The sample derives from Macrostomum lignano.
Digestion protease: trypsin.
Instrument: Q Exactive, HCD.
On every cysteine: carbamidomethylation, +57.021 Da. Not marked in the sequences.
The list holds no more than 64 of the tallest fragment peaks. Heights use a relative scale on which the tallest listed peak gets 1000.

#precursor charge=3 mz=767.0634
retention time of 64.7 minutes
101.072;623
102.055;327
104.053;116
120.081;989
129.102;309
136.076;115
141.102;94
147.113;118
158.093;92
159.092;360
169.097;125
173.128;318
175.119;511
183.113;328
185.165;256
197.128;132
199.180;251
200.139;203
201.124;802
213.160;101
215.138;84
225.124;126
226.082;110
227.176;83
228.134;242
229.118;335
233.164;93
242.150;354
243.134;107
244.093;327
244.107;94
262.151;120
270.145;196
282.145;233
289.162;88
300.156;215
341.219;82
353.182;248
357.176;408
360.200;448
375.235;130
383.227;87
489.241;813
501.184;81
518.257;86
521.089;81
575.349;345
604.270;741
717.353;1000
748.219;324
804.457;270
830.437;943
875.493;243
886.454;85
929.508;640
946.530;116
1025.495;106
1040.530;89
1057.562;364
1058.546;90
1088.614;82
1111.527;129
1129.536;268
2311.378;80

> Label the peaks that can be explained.
175.12 y1
289.16 y2
360.20 y3
489.24 y4
604.27 y5
717.35 y6
830.44 y7
929.51 y8
1057.56 y9
201.12 b2
886.45 b8
1129.54 b10
158.09 y1-17
1040.53 y9-17
183.11 b2-18
270.15 b3-18
383.23 b4-18
1111.53 b10-18
173.13 a2
185.17 int(VL-28)
199.18 int(LL-28)
200.14 int(LN-28)
213.16 int(VL)
215.14 int(LE-28)
225.12 int(LE-18)
227.18 int(LL)
228.13 int(LN)
229.12 int(LD)
242.15 int(QL)
243.13 int(LE)
244.09 int(DQ)
341.22 int(LQV)
357.18 int(DQL)
101.07 imm(Q)
102.06 imm(E)

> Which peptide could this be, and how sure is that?
1. ISSLEDQLNELQVLLDEANR [99%]

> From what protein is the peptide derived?
IF rod domain-containing protein (BOX15_Mlig015143g1, A0A267FHK8), residues 177 to 196 (shared; other genes: 7).